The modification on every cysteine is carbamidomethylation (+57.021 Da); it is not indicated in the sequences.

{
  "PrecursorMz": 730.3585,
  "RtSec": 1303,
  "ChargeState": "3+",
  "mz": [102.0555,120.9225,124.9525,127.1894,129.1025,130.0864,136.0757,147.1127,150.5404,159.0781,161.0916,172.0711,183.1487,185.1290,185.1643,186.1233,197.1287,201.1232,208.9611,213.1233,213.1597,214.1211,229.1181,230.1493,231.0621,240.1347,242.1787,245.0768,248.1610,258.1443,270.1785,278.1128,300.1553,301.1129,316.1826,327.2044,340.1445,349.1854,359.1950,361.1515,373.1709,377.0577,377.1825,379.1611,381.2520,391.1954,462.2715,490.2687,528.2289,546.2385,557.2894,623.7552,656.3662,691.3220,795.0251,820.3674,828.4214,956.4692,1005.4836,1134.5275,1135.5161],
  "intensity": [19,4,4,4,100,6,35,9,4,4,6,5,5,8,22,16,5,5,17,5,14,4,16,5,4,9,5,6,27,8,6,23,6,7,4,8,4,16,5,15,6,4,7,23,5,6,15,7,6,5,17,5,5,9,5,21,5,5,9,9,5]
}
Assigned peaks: 102.0555 immonium E | 129.1025 y1-H2O | 130.0864 y1-NH3 | 147.1127 y1 | 230.1493 a2 | 240.1347 b2-H2O | 248.1610 y2 | 258.1443 b2 | 300.1553 int. DIA | 301.1129 int. NGE | 359.1950 y3-H2O | 373.1709 b3 | 557.2894 b5 | 656.3662 b6 | 691.3220 y6 | 820.3674 y7 | 956.4692 b9 | 1005.4836 y9 | 1134.5275 y10
Candidate sequences: {"KEDIAVNGEVEGKEGEQETK": "very strong"}
Mods: none; Theoretical neutral mass: 2188.0495 Da; Precursor error: +1.9 ppm; Bonds covered: 11 of 19; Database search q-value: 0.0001; Organism: Felis catus; Observed mass: 2188.054 Da

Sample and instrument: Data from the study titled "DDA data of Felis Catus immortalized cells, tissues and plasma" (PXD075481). Species: Felis catus. Proteins were digested with trypsin. The mass spectrometer used was Q Exactive HF, with HCD as the fragmentation method.